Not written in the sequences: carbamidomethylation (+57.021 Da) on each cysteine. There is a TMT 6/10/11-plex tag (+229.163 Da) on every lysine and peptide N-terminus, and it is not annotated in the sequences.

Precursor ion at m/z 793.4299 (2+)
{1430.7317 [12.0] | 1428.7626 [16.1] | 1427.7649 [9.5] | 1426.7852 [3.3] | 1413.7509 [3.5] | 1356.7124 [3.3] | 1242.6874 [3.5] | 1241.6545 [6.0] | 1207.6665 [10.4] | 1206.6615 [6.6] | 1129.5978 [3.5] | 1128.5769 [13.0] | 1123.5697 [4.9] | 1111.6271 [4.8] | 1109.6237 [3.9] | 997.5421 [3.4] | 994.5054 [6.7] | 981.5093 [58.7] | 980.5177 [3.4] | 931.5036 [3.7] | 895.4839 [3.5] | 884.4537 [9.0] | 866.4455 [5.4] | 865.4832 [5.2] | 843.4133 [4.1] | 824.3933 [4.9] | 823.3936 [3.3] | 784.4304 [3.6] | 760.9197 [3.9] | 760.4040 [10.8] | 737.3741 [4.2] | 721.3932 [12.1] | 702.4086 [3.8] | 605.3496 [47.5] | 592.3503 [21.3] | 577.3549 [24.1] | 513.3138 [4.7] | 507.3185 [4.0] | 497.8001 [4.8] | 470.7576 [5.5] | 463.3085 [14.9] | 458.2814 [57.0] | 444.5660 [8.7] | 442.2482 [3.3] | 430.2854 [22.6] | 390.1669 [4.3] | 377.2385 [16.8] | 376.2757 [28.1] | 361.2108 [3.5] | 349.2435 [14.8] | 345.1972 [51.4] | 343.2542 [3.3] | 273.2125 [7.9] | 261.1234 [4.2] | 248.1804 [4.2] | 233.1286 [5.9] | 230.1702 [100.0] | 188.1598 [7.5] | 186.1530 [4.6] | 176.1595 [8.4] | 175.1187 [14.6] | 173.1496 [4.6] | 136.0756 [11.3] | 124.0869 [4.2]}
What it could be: {"DLFPYEESK": "confident"}
Formula: C68[13C]8H114N12[15N]2O22
Theoretical neutral mass: 1584.8441 Da
Mass error: +0.7 ppm
Share of listed intensity explained: 66%
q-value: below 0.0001
Protein: Hepatoma-derived growth factor (Hdgf, Q8VHK7)
Residues: 62-70
Protein's organism: Rattus norvegicus
Observed mass: 1584.845 Da
Residues the ladder does not order: none
Peak labels: {"y1": 376.28, "y2": 463.31, "y3": 592.35, "y4": 721.39, "y5": 884.45, "y6": 981.51, "y7": 1128.58, "y8": 1241.65, "b1": 345.20, "b2": 458.28, "b3": 605.35, "b4": 702.41, "b6": 994.51, "y5-H2O": 866.45, "a2": 430.29, "a3": 577.35, "prec-H2O^2": 784.43, "internal-PY-CO": 233.13, "internal-PY": 261.12, "internal-PYE": 390.17, "Imm-Y": 136.08, "cleaved tag": 230.17}

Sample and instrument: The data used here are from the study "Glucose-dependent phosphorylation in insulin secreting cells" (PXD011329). Sample source (organism): Rattus norvegicus. The sample: strain: INS-1E; material: cell lysate; medium: Krebs-Ringer bicarbonate HEPES buffer; multiplexed conditions: high glucose 16.7 mM and low glucose 2.5 mM at 5, 30 and 60 min. The enzyme used for digestion was trypsin. These spectra were measured on LTQ Orbitrap Elite.